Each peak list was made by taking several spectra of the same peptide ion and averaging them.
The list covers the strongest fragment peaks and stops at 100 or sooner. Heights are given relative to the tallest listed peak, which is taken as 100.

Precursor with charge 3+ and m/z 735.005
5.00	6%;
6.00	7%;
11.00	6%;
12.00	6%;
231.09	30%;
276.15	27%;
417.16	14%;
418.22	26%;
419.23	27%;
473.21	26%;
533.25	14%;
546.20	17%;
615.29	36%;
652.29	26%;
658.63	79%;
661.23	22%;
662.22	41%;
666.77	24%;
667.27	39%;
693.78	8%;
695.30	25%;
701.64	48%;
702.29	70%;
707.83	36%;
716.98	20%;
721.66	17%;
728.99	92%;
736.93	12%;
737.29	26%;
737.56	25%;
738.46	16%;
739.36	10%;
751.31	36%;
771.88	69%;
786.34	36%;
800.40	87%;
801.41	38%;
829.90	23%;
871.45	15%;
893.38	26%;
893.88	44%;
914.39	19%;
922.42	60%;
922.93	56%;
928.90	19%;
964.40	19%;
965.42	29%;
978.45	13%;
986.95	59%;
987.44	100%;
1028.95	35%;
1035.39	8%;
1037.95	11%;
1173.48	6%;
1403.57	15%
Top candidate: TEEGEDKREEEAPAVDAAEK
Probability correct: 99%
Chemical formula: C89H143N25O40 | Calculated monoisotopic mass: 2201.9924 Da | Matched intensity: 69% | Backbone bonds with an ion: 15 of 19 | Order taken from the database: T1-E2, P13-A14
Peak annotations: 987.44 y18 2+ iso1 | 728.99 precursor-H2O 3+ | 800.40 y8 | 702.29 b12 2+ | 771.88 y14 2+ | 922.42 y17 2+ | 986.95 y18 2+ | 922.93 y17 2+ iso1 | 893.88 y16 2+ | 667.27 b11 2+ iso1 | 801.41 y8 iso1 | 786.34 b14 2+ | 615.29 y6-NH3 | 707.83 y13 2+ | 1028.95 b19 2+ | 231.09 b2 | 276.15 y2 | 418.22 y4 | 893.38 b16 2+ | 473.21 b8 2+ | 666.77 b11 2+ | 661.23 b6 | 928.90 b17 2+ | 964.40 b18 2+ | 546.20 b5 | 1403.57 b12 | 871.45 y9 | 417.16 b4 | 533.25 y5 | 978.45 y18-NH3 2+ | 693.78 b12-NH3 2+

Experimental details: Sample source (organism): Zea mays. Ions fragmented via CID.